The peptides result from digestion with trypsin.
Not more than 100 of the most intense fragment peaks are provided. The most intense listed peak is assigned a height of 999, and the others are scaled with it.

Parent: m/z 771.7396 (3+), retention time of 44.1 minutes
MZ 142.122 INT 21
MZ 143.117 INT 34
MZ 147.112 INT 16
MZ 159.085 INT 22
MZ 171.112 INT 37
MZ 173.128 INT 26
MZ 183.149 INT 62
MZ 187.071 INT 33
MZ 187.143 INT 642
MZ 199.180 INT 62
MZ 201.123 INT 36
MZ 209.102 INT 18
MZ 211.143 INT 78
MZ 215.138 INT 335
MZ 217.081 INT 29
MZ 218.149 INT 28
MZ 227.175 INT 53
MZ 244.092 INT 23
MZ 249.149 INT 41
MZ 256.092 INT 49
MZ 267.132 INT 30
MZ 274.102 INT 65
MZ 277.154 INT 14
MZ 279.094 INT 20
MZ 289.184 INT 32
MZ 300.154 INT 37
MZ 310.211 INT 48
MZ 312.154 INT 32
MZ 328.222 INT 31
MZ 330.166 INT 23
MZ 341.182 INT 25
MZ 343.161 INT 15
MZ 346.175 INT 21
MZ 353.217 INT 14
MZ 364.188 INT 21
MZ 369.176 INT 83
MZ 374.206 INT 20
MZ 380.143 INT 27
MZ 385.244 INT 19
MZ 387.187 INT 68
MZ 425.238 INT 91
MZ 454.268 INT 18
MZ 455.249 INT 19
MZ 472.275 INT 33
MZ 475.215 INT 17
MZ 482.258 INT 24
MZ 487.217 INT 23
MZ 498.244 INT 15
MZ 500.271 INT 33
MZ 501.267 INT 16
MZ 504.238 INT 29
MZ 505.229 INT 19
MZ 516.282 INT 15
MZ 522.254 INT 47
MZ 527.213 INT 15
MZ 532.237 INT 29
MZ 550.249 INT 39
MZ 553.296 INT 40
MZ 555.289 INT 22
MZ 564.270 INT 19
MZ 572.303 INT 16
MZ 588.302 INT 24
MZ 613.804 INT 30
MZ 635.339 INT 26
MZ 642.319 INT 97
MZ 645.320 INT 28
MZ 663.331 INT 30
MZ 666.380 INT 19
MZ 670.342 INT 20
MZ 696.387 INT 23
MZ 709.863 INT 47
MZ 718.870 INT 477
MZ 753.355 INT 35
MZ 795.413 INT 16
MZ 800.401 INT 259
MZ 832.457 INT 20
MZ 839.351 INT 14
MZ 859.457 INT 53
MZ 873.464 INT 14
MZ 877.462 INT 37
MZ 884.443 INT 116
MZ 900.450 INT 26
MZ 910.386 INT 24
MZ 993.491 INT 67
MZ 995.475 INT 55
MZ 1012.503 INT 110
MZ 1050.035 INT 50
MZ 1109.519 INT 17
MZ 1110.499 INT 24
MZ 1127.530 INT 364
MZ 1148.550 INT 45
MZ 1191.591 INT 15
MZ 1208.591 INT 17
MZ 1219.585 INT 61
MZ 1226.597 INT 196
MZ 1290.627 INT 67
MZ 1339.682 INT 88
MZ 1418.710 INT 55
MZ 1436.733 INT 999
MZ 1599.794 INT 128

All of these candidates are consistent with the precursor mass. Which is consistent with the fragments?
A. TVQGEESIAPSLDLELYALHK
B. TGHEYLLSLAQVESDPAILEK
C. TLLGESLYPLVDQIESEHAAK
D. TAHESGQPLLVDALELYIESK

TLLGESLYPLVDQIESEHAAK, choice C. b and y ions matched in the spectrum: 3 for A, 2 for B, 23 for C and 1 for D.

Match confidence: confident
Assigned peaks: 143.117 = internal-LG-CO | 147.112 = y1 | 171.112 = internal-LG | 183.149 = internal-PL-CO | 187.071 = internal-GE | 187.143 = a2 | 199.180 = internal-LL-CO | 201.123 = y2-NH3 | 209.102 = internal-HA | 211.143 = internal-PL | 215.138 = b2 | 217.081 = internal-ES | 218.149 = y2 | 227.175 = internal-LL | 244.092 = internal-DQ | 256.092 = internal-GES-H2O | 274.102 = internal-GES | 277.154 = internal-LY | 289.184 = y3 | 300.154 = internal-LGE | 310.211 = b3-H2O | 312.154 = internal-ESL-H2O | 328.222 = b3 | 330.166 = internal-ESL | 343.161 = internal-VDQ | 346.175 = internal-SLY-H2O | 364.188 = internal-SLY | 374.206 = internal-LYP | 385.244 = b4 | 387.187 = internal-LGES | 425.238 = internal-PLVD | 498.244 = y9-NH3++ | 553.296 = internal-PLVDQ | 555.289 = y5 | 564.270 = y10++ | 613.804 = y11++ | 642.319 = y6 | 666.380 = internal-PLVDQI | 670.342 = y12++ | 696.387 = b7-H2O | 709.863 = y13-H2O++ | 718.870 = y13++ | 753.355 = y7-H2O | 800.401 = y14++ | 859.457 = b8-H2O | 877.462 = b8 | 884.443 = y8 | 993.491 = y18++ | 995.475 = y9-NH3 | 1012.503 = y9 | 1050.035 = y19++ | 1109.519 = y10-H2O | 1110.499 = y10-NH3 | 1127.530 = y10 | 1208.591 = y11-H2O | 1226.597 = y11 | 1339.682 = y12 | 1436.733 = y13 | 1599.794 = y14